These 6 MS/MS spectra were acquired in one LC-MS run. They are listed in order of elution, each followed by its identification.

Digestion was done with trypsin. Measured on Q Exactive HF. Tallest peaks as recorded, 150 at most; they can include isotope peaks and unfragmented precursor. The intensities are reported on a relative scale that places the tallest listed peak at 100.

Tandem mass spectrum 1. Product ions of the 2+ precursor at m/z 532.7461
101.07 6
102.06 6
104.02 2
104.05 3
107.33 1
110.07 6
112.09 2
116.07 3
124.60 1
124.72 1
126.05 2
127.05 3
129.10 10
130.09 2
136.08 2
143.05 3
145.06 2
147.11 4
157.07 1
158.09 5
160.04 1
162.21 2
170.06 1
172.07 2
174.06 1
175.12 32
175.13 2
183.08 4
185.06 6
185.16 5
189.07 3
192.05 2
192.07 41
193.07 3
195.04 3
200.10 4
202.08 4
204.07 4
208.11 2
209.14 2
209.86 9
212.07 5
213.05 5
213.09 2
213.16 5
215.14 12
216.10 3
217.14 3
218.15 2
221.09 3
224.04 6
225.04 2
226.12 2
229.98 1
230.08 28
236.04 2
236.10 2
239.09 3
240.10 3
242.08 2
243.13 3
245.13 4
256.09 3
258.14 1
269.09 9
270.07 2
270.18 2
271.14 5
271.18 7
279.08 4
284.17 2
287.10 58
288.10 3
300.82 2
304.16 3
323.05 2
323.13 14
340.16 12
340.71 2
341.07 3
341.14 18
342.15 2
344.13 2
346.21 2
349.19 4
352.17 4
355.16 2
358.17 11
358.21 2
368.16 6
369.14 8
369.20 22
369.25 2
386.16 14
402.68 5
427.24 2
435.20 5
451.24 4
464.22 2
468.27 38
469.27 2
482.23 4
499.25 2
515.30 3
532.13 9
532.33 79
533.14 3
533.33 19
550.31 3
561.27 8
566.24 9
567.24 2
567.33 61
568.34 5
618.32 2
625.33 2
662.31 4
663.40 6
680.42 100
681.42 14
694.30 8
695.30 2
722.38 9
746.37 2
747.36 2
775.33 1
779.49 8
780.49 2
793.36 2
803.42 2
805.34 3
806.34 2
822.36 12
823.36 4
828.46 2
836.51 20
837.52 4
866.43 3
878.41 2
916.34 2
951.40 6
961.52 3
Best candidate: LEQQMMER, 90%
Calculated mass: 1063.4791 Da; Order taken from the database: none
Labelled peaks: 101.07 Q immonium, 102.06 E immonium, 104.05 M immonium, 112.09 R-NH3 immonium, 158.09 y1-NH3, 175.12 y1, 215.14 a2, 243.13 b2, 304.16 y2, 402.68 y6-H2O 2+, 435.20 y3, 482.23 b4-NH3, 499.25 b4, 566.24 y4, 567.24 y4 isotope, 694.30 y5, 695.30 y5 isotope, 805.34 y6-NH3, 806.34 y6-NH3 isotope, 822.36 y6, 823.36 y6 isotope, 951.40 y7
Probable co-eluting peptide: DNGVIVVGHR (2+, m/z 533.29): 230.08 b2, 287.10 b3, 369.20 y3, 386.16 b4, 468.27 y4, 567.33 y5, 680.42 y6, 779.49 y7, 836.51 y8

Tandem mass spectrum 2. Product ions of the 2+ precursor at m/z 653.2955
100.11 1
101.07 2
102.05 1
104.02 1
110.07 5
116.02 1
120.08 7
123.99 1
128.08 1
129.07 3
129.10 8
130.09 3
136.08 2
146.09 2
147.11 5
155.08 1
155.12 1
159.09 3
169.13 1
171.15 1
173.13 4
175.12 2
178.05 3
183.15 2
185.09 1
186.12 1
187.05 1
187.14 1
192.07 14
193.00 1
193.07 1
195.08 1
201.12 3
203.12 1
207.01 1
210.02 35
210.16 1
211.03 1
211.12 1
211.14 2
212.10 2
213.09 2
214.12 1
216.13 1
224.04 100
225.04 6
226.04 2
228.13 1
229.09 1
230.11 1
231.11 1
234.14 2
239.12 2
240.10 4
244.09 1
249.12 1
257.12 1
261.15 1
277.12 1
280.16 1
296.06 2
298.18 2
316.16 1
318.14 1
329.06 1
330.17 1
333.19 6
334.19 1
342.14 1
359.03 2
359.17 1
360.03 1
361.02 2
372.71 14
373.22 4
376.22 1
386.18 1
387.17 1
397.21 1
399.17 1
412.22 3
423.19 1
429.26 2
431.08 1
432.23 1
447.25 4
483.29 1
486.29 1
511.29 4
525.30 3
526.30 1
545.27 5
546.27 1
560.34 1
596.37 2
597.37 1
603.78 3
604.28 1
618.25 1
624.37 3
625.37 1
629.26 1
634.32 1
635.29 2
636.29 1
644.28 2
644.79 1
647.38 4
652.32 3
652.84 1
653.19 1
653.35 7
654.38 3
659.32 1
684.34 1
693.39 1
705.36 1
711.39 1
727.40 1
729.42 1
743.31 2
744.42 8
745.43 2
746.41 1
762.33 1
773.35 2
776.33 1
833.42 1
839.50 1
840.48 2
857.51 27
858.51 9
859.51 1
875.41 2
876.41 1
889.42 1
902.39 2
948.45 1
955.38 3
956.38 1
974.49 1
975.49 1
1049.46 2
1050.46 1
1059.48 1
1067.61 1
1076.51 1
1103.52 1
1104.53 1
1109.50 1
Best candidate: QQFENNPDWK, 99%
Calculated mass: 1304.5786 Da; Order taken from the database: P7-D8
Labelled peaks: 101.07 a1, 102.05 E immonium, 120.08 F immonium, 129.10 y1-H2O, 130.09 y1-NH3, 147.11 y1, 159.09 W immonium, 239.12 b2-H2O, 240.10 b2-NH3, 257.12 b2, 316.16 y2-NH3, 330.17 y5 2+, 333.19 y2, 334.19 y2 isotope, 386.18 b3-H2O, 387.17 b3-NH3, 545.27 y4, 546.27 y4 isotope, 629.26 b5-H2O, 644.28 precursor-H2O 2+, 644.79 precursor-H2O 2+ isotope, 659.32 y5, 743.31 b6-H2O, 773.35 y6, 902.39 y7, 955.38 b8-H2O, 956.38 b8-H2O isotope, 1049.46 y8, 1050.46 y8 isotope

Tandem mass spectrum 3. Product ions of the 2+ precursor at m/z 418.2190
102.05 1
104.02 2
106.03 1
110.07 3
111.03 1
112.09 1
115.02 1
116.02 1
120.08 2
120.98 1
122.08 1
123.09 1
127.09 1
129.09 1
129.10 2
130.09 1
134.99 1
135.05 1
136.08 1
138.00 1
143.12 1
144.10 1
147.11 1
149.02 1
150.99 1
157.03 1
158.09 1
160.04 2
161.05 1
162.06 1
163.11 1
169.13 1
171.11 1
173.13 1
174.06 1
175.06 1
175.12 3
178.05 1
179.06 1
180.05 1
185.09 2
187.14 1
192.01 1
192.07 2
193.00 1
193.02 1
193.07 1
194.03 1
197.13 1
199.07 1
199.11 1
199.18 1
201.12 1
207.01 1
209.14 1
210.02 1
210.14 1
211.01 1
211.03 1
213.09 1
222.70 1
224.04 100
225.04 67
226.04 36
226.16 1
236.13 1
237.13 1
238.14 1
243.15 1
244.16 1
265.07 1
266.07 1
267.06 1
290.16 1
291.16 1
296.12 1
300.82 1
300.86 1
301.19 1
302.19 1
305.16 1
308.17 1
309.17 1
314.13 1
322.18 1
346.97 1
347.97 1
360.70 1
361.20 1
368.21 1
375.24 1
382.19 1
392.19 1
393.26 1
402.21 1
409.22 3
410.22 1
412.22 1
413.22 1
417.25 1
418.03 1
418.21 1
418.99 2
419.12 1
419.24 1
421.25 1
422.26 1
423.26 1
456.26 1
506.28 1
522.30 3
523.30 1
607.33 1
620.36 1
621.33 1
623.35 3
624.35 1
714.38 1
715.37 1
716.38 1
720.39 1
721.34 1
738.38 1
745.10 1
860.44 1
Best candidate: DPTLSFR, 90%
Calculated mass: 834.4236 Da; Order taken from the database: S5-F6
Labelled peaks: 112.09 R-NH3 immonium, 120.08 F immonium, 158.09 y1-NH3, 175.12 y1, 185.09 a2, 213.09 b2, 296.12 b3-H2O, 305.16 y2-NH3, 314.13 b3, 360.70 y6 2+, 361.20 y6 2+ isotope, 392.19 y3-NH3, 409.22 y3, 410.22 y3 isotope, 522.30 y4, 523.30 y4 isotope, 623.35 y5, 624.35 y5 isotope, 720.39 y6

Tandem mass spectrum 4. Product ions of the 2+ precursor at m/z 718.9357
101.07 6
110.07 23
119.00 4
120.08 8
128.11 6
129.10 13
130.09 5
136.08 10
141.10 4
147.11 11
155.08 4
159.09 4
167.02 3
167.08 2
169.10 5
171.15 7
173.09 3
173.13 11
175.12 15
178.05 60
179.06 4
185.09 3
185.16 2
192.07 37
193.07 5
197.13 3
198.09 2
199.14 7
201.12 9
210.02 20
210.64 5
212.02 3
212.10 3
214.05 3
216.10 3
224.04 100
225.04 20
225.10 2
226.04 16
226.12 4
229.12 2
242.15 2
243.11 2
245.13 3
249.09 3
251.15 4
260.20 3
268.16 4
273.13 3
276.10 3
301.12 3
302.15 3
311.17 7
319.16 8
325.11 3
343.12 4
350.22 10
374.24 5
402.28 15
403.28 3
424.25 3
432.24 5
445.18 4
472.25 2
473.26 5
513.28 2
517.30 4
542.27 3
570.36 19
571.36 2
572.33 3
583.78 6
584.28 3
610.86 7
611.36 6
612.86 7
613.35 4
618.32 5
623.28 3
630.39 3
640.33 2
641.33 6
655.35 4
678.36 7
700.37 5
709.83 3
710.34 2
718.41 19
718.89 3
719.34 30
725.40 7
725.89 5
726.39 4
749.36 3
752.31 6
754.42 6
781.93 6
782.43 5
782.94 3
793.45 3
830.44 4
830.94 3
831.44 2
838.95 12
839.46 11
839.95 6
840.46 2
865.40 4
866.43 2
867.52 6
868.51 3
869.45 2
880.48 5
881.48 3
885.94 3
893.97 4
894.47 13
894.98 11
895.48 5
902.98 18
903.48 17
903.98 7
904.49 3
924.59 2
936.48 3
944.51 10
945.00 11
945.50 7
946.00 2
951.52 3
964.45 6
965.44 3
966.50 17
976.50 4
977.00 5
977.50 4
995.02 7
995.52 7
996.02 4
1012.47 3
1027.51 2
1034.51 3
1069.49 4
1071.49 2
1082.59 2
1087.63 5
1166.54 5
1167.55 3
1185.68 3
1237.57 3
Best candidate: LVHYQLIPVNLK, 99%
Calculated mass: 1435.8551 Da; Order taken from the database: L1-V2, P8-V9
Labelled peaks: 101.07 Q immonium, 110.07 H immonium, 129.10 y1-H2O, 130.09 y1-NH3, 136.08 Y immonium, 147.11 y1, 185.16 a2, 260.20 y2, 350.22 b3, 374.24 y3, 513.28 b4, 570.36 y5, 571.36 y5 isotope, 612.86 y10 2+, 613.35 a5, 641.33 b5, 754.42 b6, 867.52 b7, 924.59 y8, 1087.63 y9

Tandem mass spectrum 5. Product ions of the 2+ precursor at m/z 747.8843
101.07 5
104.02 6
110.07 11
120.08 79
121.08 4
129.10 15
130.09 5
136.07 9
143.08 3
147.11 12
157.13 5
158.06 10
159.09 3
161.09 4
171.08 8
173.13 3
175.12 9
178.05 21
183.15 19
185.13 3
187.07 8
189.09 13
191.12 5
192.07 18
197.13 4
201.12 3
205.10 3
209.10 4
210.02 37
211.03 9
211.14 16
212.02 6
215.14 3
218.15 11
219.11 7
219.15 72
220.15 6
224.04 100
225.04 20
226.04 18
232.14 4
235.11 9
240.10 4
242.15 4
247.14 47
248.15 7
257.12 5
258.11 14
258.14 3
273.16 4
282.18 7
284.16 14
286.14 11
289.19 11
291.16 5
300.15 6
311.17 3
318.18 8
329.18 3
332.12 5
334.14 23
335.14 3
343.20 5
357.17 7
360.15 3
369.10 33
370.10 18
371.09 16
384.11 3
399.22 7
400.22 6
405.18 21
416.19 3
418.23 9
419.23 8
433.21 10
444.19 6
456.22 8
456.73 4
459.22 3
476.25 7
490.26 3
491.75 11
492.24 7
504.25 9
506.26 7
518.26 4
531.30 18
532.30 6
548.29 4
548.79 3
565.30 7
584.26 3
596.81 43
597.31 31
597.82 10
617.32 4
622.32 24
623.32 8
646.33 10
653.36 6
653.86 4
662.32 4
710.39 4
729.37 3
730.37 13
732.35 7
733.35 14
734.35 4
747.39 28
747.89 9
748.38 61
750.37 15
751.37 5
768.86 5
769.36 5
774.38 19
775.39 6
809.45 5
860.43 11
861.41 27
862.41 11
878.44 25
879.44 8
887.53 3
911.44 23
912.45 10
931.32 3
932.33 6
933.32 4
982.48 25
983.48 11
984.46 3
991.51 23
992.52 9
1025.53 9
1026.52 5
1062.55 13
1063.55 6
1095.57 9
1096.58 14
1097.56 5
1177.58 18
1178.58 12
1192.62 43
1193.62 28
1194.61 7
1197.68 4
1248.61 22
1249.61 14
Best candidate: VFADAIQQGFEAAK, 99%
Calculated mass: 1493.7514 Da; Order taken from the database: V1-F2
Labelled peaks: 101.07 Q immonium, 120.08 F immonium, 121.08 F immonium isotope, 129.10 y1-H2O, 130.09 y1-NH3, 147.11 y1, 201.12 y2-NH3, 218.15 y2, 219.15 a2, 220.15 a2 isotope, 247.14 b2, 248.15 b2 isotope, 258.11 ADA internal, 289.19 y3, 300.15 DAI internal, 318.18 b3, 334.14 FAD internal, 335.14 FAD internal isotope, 400.22 y4-H2O, 405.18 FADA internal, 418.23 y4, 433.21 b4, 476.25 a5, 504.25 b5, 565.30 y5, 617.32 b6, 622.32 y6, 623.32 y6 isotope, 733.35 y7-NH3, 734.35 y7-NH3 isotope, 750.37 y7, 751.37 y7 isotope, 860.43 y8-H2O, 861.41 y8-NH3, 862.41 y8-NH3 isotope, 878.44 y8, 879.44 y8 isotope, 991.51 y9, 992.52 y9 isotope, 1062.55 y10, 1063.55 y10 isotope, 1177.58 y11, 1178.58 y11 isotope, 1248.61 y12, 1249.61 y12 isotope

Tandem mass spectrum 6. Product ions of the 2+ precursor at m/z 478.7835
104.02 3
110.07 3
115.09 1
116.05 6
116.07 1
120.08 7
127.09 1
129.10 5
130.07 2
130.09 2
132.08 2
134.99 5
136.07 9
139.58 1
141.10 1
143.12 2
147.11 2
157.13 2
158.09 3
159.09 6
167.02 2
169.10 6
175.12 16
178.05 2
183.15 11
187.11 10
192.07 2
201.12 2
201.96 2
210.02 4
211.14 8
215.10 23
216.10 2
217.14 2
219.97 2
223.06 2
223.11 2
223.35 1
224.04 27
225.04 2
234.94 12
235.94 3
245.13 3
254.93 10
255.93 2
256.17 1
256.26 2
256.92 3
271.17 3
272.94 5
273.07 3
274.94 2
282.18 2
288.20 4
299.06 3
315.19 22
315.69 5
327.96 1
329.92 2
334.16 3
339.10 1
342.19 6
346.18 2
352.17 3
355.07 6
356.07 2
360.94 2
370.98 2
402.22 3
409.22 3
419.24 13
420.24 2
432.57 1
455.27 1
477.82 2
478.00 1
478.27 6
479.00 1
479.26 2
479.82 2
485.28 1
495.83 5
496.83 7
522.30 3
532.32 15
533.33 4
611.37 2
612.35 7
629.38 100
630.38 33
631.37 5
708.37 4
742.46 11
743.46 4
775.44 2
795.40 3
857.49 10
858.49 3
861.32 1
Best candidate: VDIPLMLR, 99%
Calculated mass: 955.5525 Da; Order taken from the database: none
Labelled peaks: 158.09 y1-NH3, 175.12 y1, 183.15 IP-CO internal, 187.11 a2, 211.14 IP internal, 215.10 b2, 216.10 b2 isotope, 217.14 LM-CO internal, 245.13 LM internal, 271.17 y2-NH3, 288.20 y2, 315.19 y5 2+, 315.69 y5 2+ isotope, 342.19 PLM internal, 402.22 y3-NH3, 419.24 y3, 420.24 y3 isotope, 532.32 y4, 533.33 y4 isotope, 612.35 y5-NH3, 629.38 y5, 630.38 y5 isotope, 742.46 y6, 857.49 y7